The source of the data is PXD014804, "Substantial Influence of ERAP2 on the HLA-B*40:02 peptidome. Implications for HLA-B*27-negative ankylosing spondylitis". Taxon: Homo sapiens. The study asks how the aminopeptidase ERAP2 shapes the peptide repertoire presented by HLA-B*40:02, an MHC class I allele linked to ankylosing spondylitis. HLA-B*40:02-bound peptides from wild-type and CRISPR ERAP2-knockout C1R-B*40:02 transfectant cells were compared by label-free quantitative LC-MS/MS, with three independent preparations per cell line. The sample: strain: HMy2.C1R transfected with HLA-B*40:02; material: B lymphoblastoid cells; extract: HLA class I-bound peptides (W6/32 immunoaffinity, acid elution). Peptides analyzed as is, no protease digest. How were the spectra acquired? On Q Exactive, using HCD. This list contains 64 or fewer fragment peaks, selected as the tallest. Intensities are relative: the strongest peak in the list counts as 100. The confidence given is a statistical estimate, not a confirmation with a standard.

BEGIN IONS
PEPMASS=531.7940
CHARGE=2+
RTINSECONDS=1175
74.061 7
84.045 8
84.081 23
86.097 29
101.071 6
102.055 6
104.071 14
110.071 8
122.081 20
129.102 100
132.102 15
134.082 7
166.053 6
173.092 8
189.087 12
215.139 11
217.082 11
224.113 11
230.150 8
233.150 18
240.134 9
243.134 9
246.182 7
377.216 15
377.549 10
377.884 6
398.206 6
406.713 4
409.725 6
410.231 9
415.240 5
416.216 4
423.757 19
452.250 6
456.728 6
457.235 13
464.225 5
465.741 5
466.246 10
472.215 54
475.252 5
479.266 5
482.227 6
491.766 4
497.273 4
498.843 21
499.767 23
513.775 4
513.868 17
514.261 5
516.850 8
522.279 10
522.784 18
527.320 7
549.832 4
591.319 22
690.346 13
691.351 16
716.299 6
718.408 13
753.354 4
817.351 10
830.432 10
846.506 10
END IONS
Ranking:
#1 SEKGKAGTATL: 0.90
Modified residues: none
Calculated mass: 1061.5717 Da
Precursor mass error: +1.7 ppm
Cleavages seen: 4 of 10
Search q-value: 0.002
Source protein: VPS35 endosomal protein-sorting factor-like (VPS35L, Q7Z3J2)
Residues: 142-152
Taxon: Homo sapiens
Residues the ladder does not order: S1-E2, G4-A9
Peak annotations: T immonium = 74.061 | E-H2O immonium = 84.045 | K-NH3 immonium = 84.081 | L/I immonium = 86.097 | E immonium = 102.055 | y1 = 132.102 | a2 = 189.087 | y2-H2O = 215.139 | b2 = 217.082 | y2 = 233.150 | b9-H2O^2+ = 406.713 | y9-NH3^2+ = 415.240 | y9^2+ = 423.757 | b10^2+ = 466.246 | parent-H2O^2+ = 522.784 | y8 = 718.408 | b9 = 830.432 | y9 = 846.506
Likely interfering peptide: READPM[Oxidation]TKV/2 at m/z 531.77, with y2 = 246.182 | b4 = 472.215 | y5 = 591.319 | b6 = 716.299 | b7 = 817.351